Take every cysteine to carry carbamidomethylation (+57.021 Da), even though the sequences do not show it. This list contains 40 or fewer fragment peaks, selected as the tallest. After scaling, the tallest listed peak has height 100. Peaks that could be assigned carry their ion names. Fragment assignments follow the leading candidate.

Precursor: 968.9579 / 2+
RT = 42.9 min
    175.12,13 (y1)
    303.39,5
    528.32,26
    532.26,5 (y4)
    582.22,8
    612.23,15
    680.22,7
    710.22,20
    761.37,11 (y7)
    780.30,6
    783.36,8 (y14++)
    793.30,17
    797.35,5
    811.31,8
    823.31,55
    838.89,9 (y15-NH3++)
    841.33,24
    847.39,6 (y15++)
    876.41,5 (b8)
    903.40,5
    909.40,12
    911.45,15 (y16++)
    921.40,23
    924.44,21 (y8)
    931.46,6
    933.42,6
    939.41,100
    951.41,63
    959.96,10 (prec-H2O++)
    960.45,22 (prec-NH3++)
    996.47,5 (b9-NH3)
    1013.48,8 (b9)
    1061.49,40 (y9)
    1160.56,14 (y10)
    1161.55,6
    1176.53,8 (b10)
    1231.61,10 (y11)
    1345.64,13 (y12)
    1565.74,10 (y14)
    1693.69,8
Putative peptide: DKQGYNAVHYSAAYGHR (99%)
Share of listed intensity explained: 35%; From protein: Serine/threonine-protein phosphatase 6 regulatory ankyrin repeat subunit A (ANKRD28, O15084); Species: Homo sapiens; Order not fixed by the main ion series: G4-Y5, S11-A13, Y14-H16

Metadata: The analysed material came from Homo sapiens. Digestion enzyme: trypsin. Note that the data were acquired on Q Exactive HF with HCD fragmentation.